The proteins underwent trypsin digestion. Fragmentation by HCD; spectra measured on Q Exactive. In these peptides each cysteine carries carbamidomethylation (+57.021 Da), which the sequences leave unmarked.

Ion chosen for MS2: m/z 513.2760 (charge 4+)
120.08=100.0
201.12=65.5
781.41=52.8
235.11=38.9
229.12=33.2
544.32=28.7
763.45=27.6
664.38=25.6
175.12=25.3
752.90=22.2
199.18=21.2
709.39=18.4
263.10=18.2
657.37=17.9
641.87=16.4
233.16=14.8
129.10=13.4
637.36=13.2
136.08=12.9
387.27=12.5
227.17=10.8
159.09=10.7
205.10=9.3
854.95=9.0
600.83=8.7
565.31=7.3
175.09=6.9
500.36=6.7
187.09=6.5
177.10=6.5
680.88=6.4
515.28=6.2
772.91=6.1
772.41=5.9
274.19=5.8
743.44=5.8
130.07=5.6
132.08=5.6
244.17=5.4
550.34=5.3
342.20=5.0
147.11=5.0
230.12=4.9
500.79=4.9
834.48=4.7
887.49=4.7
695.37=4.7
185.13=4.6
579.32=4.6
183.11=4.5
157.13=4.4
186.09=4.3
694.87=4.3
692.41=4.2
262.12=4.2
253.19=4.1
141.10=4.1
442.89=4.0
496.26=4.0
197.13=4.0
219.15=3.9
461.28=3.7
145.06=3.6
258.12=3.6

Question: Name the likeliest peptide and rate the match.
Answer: DLLFGSGSWPRPYLTGKR
Confidence: 0.99
Lower-ranked matches: -

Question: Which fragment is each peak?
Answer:
ion	m/z
imm. F	120.08
a(2)	201.12
y(14)^2+	781.41
b(2)	229.12
y(9)^2+	544.32
y(1)	175.12
y(13)^2+	752.90
internal-LL-CO	199.18
y(12)^2+	709.39
y(10)^2+	637.36
imm. Y	136.08
internal-LL	227.17
imm. W	159.09
internal-FG	205.10
y(15)^2+	854.95
internal-FG-CO	177.10
y(11)^2+	680.88
y(14)-H2O^2+ iso1	772.91
y(14)-H2O^2+	772.41
b(3)	342.20
y(7)	834.48
y(4)	461.28
internal-GS	145.06

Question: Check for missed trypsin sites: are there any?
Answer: Yes, 1: after K17.

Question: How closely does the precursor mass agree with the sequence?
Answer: Taking 513.2772 as the calculated m/z, the error equals -2.3 ppm.

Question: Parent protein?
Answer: Beta-hexosaminidase subunit alpha (HEXA, P06865), residues 70 to 87.

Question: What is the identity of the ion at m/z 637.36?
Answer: For m/z 637.36, the assignment is y(10)^2+: the last 10 residues (WPRPYLTGKR), charge 2+.